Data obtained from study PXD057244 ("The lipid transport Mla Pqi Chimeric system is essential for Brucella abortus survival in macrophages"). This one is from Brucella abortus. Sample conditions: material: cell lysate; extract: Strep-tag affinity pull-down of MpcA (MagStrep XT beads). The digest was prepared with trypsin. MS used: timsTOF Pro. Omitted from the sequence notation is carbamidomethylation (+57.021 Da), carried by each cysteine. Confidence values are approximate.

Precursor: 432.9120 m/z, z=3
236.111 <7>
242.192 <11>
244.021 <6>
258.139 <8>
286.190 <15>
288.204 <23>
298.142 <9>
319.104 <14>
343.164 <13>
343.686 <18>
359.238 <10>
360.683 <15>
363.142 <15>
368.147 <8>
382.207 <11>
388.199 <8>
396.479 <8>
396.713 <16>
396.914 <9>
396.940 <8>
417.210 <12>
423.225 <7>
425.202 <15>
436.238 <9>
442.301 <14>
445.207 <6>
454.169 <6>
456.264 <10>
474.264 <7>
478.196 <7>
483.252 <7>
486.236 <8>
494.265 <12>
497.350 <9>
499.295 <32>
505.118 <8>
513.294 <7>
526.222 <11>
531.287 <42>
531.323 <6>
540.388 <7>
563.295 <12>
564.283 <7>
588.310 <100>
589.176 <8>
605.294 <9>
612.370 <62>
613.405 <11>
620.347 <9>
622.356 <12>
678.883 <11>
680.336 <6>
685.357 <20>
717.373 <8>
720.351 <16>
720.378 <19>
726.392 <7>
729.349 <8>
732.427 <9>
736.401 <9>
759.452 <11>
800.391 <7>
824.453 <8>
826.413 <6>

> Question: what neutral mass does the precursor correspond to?
1295.714 Da, i.e. (m/z − 1.00728) × 3.

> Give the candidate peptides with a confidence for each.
{"KGVVIDPGGDLAR": "99%"}

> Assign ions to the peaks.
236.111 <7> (unassigned)
242.192 <11> (unassigned)
244.021 <6> (unassigned)
258.139 <8> (unassigned)
286.190 <15> (unassigned)
288.204 <23> (unassigned)
298.142 <9> (unassigned)
319.104 <14> (unassigned)
343.164 <13> (unassigned)
343.686 <18> (unassigned)
359.238 <10> (y3)
360.683 <15> (unassigned)
363.142 <15> (unassigned)
368.147 <8> (unassigned)
382.207 <11> (unassigned)
388.199 <8> (unassigned)
396.479 <8> (unassigned)
396.713 <16> (unassigned)
396.914 <9> (unassigned)
396.940 <8> (unassigned)
417.210 <12> (unassigned)
423.225 <7> (unassigned)
425.202 <15> (unassigned)
436.238 <9> (unassigned)
442.301 <14> (unassigned)
445.207 <6> (unassigned)
454.169 <6> (unassigned)
456.264 <10> (y4-H2O)
474.264 <7> (y4)
478.196 <7> (unassigned)
483.252 <7> (unassigned)
486.236 <8> (unassigned)
494.265 <12> (unassigned)
497.350 <9> (b5)
499.295 <32> (unassigned)
505.118 <8> (unassigned)
513.294 <7> (unassigned)
526.222 <11> (unassigned)
531.287 <42> (y5)
531.323 <6> (unassigned)
540.388 <7> (unassigned)
563.295 <12> (unassigned)
564.283 <7> (unassigned)
588.310 <100> (y6)
589.176 <8> (unassigned)
605.294 <9> (unassigned)
612.370 <62> (b6)
613.405 <11> (unassigned)
620.347 <9> (unassigned)
622.356 <12> (unassigned)
678.883 <11> (unassigned)
680.336 <6> (unassigned)
685.357 <20> (y7)
717.373 <8> (unassigned)
720.351 <16> (unassigned)
720.378 <19> (unassigned)
726.392 <7> (unassigned)
729.349 <8> (unassigned)
732.427 <9> (unassigned)
736.401 <9> (unassigned)
759.452 <11> (unassigned)
800.391 <7> (y8)
824.453 <8> (unassigned)
826.413 <6> (unassigned)

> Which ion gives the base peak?
The peak at m/z 588.310 comes from y6, that is, the last 6 residues (GGDLAR), charge 1+.

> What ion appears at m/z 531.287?
The identity of the m/z 531.287 peak is y5: the last 5 residues (GDLAR), charge 1+.